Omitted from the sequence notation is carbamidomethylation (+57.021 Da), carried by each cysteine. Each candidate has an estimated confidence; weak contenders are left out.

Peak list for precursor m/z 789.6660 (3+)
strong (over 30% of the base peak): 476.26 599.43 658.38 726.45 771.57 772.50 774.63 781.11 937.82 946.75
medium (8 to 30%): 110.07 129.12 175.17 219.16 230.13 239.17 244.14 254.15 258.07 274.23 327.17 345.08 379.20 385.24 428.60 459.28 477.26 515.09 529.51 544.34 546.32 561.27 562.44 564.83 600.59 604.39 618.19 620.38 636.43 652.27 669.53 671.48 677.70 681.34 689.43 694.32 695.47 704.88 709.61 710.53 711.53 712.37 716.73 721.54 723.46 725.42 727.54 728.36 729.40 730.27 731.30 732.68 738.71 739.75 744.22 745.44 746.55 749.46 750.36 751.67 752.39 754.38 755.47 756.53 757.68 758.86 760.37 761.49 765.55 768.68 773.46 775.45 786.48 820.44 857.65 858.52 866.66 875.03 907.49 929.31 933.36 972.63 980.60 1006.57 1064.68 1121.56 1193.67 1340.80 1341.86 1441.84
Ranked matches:
1. NREEEKADSQSDASPSCPCSL - 0.99
Mods: only the fixed ones
Calculated mass: 2365.9751 Da
Mass error: +0.5 ppm
Backbone bonds with an ion: 12 of 20
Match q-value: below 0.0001
Protein match: Uncharacterized protein (TGME49_235730, A0A125YQF4)
Residues: 323-343
Neutral mass: 2365.976 Da
Annotation: y2 at 219.16 | y3 at 379.20 | y4 at 476.26 | y4 isotope at 477.26 | b4 at 529.51 | y5 at 636.43 | b5 at 658.38 | b12++ at 695.47 | y6 at 723.46 | b13++ at 731.30 | b14++ at 774.63 | b6 at 786.48 | y7 at 820.44 | b7 or b16-H2O++ at 857.65 | b16++ at 866.66 | y8 at 907.49 | b17-H2O++ or b17-NH3++ at 937.82 | b17++ at 946.75 | b8 at 972.63

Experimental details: The biological source of the sample is Toxoplasma gondii. The enzyme used for digestion was trypsin. Recorded on Orbitrap Eclipse. Fragments were measured at unit resolution, so match them within 0.5 m/z.